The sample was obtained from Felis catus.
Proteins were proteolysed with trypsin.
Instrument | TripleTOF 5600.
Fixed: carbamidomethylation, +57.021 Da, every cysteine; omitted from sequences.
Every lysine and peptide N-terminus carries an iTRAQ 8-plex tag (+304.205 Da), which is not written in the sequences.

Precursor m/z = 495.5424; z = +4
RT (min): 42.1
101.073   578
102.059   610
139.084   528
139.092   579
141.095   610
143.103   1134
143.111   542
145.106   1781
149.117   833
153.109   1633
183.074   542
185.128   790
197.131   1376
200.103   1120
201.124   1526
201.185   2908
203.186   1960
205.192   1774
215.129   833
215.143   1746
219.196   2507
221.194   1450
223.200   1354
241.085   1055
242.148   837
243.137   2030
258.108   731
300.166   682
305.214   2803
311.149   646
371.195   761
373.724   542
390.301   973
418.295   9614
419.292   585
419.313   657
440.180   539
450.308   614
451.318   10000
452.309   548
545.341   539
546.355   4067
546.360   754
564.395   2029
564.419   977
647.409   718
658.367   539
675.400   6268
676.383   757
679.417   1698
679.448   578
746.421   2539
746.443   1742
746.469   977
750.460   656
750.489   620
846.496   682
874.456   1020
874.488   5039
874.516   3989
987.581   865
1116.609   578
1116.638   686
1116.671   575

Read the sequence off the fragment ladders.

For precursor m/z 495.5424 and charge 4+: neutral mass 1978.140 Da.

Series: y; read from: C-terminus; start: water plus a proton (19.018):
y1 451.318: +432.300 = K(+304.21)
y2 564.395: +113.077 = L/I
y3 679.417: +115.022 = D
y4 750.460: +71.043 = A
From the final y ion to the full peptide (MH+): 1228.69 = a stretch of undetermined residues

From a start of one proton (1.007), the b ions read from the N-terminal end:
b1 418.295: +417.288 = L/I with the terminal +304.21
b2 546.355: +128.060 = Q
b3 675.400: +129.045 = E
b4 746.443: +71.043 = A
b5 874.488: +128.045 = Q
b6 987.581: +113.093 = L/I
b7 1116.609: +129.028 = E

Across the two ladders, b 1116.609 to the complement of y 750.460: 113.09 = L/I

With a calculated mass of 1978.156 Da, LQEAQLELADIK is the matched peptide. Caveat: nothing in these steps tells L from I.

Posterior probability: 99%
Fragment annotation: 185.128 (internal-LA), 200.103 (internal-AQ), 242.148 (internal-QL), 258.108 (internal-QE), 390.301 (a1), 418.295 (b1), 451.318 (y1), 546.355 (b2), 564.395 (y2), 647.409 (a3), 658.367 (b3-NH3), 675.400 (b3), 679.417 (y3), 746.443 (b4), 750.460 (y4), 846.496 (a5), 874.488 (b5), 987.581 (b6), 1116.609 (b7)